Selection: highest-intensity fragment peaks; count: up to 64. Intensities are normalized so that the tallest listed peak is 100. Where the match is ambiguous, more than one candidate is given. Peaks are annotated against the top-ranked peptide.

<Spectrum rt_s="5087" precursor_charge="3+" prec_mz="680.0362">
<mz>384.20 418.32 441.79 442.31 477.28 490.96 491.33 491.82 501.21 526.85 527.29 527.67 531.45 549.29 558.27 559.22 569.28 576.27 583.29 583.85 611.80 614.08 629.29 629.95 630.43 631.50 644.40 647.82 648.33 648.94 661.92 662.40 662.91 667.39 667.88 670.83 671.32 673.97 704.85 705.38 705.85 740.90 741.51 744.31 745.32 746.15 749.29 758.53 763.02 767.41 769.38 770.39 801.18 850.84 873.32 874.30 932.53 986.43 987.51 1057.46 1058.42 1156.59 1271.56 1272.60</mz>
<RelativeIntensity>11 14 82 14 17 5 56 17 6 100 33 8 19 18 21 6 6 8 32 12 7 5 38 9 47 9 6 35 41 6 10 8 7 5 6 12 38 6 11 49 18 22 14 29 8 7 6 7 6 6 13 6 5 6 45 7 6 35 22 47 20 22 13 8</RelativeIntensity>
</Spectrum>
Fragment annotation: 501.21: y3; 558.27: y4; 629.29: y5; 744.31: y6; 873.32: y7; 986.43: y8; 1057.46: y9; 1156.59: y10; 1271.56: y11; 704.85: y12^2+; 418.32: b1; 531.45: b2; 630.43: b3; 767.41: b4; 384.20: b4^2+; 441.79: b5^2+; 491.33: b6^2+; 526.85: b7^2+; 583.29: b8^2+; 648.33: b9^2+; 705.85: b10^2+; 740.90: b11^2+; 769.38: b12^2+; 850.84: b13^2+; 932.53: b14^2+; 559.22: y4 isotope; 631.50: b3 isotope; 874.30: y7 isotope; 987.51: y8 isotope; 1058.42: y9 isotope; 1272.60: y11 isotope
Peptide matches:
  (tmtpro)-LLVHDVALEDAGYYR, very high, 99%
Precursor mass error: +0.6 ppm
Share of listed intensity explained: 67%
Cleavages seen: 14 of 14
Measured neutral mass: 2037.087 Da
Termini: one end was not made by the enzyme
Residues the ladder does not order: none

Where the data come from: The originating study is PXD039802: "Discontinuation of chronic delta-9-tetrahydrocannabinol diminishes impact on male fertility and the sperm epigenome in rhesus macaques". The sample originates from Macaca mulatta. Sample details: run type: fraction series; material: seminal fluid; mixed conditions: pre-THC, moderate THC, heavy THC and post-discontinuation samples plus pooled reference. enzyme=trypsin. Tandem mass spectra were obtained on Orbitrap Fusion. Fragments were measured at unit resolution, so match them within 0.5 m/z.